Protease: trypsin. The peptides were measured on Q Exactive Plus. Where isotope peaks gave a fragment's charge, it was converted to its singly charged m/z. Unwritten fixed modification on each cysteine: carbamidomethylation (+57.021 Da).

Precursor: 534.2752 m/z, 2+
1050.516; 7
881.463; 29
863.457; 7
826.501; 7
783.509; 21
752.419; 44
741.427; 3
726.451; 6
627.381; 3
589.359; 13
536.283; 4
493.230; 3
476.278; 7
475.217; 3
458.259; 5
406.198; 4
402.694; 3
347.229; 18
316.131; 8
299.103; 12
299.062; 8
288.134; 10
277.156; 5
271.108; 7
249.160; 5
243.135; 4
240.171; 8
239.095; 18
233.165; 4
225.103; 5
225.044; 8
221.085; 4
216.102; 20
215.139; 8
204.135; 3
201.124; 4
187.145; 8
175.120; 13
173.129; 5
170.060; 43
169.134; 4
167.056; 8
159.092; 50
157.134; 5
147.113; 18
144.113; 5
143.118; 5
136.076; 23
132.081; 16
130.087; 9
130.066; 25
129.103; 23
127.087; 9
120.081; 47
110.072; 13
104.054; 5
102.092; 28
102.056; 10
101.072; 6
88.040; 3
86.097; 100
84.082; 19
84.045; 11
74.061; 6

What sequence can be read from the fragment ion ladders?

Precursor at m/z 534.2752 and 2+, hence neutral mass 1066.536 Da.

y ladder (C-terminus first), start = water + proton (19.018):
y1 147.113: +128.095 = K
y3 347.229: +200.116 = a gap consistent with L/I + S, or T + V
y4 476.278: +129.049 = E
y5 589.359: +113.081 = L/I
y6 752.419: +163.060 = Y
y7 881.463: +129.044 = E
Delta (MH+ - last y): 186.08 = W

So far the sequence reads WEYLE[gap 200.116]K, with masses in place of the unread parts. L stands for leucine or isoleucine, which have the same mass.

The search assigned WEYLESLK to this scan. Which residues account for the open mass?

SL accounts for the 200.116 gap (calc. 200.116).
Total: 1066.534 Da calculated, 1066.536 Da from the precursor.

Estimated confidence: very strong, 99%
Labelled peaks:
147.113,y1
347.229,y3
476.278,y4
589.359,y5
752.419,y6
881.463,y7
316.131,b2
129.103,y1-H2O
130.087,y1-NH3
458.259,y4-H2O
863.457,y7-H2O
288.134,a2
173.129,int. SL-CO
201.124,int. SL
215.139,int. LE-CO
243.135,int. LE
249.160,int. YL-CO
277.156,int. YL
406.198,int. EYL
493.230,int. YLES
84.045,imm E-H2O
84.082,imm K-NH3
86.097,imm L/I
102.056,imm E
136.076,imm Y
159.092,imm W